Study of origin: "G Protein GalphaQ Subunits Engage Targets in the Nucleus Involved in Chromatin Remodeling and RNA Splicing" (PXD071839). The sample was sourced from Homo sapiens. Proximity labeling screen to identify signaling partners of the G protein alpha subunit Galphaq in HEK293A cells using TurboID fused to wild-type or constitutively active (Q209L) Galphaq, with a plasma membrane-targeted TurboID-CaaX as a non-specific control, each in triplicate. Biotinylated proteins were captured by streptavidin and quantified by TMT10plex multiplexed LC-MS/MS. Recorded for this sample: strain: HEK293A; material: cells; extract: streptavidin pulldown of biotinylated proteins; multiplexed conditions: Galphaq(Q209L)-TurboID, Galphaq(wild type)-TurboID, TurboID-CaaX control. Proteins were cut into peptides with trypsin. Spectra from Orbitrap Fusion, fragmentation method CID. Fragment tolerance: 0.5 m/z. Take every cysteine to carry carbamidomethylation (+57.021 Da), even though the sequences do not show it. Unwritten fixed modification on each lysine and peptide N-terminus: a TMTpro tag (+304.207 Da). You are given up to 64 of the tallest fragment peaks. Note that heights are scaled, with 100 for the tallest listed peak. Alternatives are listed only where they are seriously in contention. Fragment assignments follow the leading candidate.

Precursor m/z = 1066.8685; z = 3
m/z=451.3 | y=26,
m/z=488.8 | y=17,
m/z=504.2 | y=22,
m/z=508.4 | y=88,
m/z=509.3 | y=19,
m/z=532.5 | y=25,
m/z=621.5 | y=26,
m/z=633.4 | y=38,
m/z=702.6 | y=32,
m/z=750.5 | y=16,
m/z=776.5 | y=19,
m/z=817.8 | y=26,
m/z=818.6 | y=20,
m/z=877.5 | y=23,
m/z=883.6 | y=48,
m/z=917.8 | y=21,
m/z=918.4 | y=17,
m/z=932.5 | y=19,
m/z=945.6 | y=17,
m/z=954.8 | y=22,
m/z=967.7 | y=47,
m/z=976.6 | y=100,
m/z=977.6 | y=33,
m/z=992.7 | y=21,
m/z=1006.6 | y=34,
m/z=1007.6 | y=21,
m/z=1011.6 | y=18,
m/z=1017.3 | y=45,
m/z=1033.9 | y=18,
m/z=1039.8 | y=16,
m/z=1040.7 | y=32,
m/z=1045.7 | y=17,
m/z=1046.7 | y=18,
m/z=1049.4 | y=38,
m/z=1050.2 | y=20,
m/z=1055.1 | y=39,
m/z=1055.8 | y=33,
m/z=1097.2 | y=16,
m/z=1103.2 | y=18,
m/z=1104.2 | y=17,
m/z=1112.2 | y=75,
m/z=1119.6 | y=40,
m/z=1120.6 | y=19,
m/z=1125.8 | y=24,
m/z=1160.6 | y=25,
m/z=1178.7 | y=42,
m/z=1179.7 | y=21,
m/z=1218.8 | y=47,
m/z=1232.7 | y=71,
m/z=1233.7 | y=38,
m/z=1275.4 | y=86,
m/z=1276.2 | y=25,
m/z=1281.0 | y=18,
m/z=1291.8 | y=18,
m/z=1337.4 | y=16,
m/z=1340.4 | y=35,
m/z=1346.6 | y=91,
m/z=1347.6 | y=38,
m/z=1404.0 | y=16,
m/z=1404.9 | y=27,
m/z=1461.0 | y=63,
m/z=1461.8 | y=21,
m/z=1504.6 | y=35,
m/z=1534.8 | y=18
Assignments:
- 451.3: y1
- 488.8: y6(2+)
- 508.4: y2
- 509.3: y2 M+1
- 532.5: y7(2+)
- 621.5: y3
- 750.5: y4
- 776.5: b4
- 877.5: b5
- 945.6: b14-H2O(2+)
- 954.8: b14(2+)
- 976.6: y6
- 977.6: y6 M+1
- 1006.6: b6
- 1007.6: b6 M+1
- 1040.7: y16(2+)
- 1045.7: y7-H2O
- 1046.7: y7-NH3
- 1097.2: y17(2+)
- 1103.2: b17-H2O(2+)
- 1112.2: b17(2+)
- 1119.6: b7
- 1120.6: b7 M+1
- 1160.6: b18(2+) or y8-H2O
- 1178.7: y8
- 1179.7: y8 M+1
- 1232.7: b8
- 1233.7: b8 M+1
- 1291.8: y9
- 1346.6: b21(2+) or b9
- 1534.8: b11
Top hit: NEDLTELLNGMDEELDSPEELGK (0.99)
Formula: C123[13C]14H222N28[15N]4O52S; Monoisotopic mass: 3197.5783 Da; Intensity explained: 51%; Protein: Ankyrin-3 (ANK3, Q12955); Position in protein: 1097-1119; Precursor neutral mass: 3197.584 Da; Residues the ladder does not order: N1-L4, N9-M11, D12-E14, P18-E19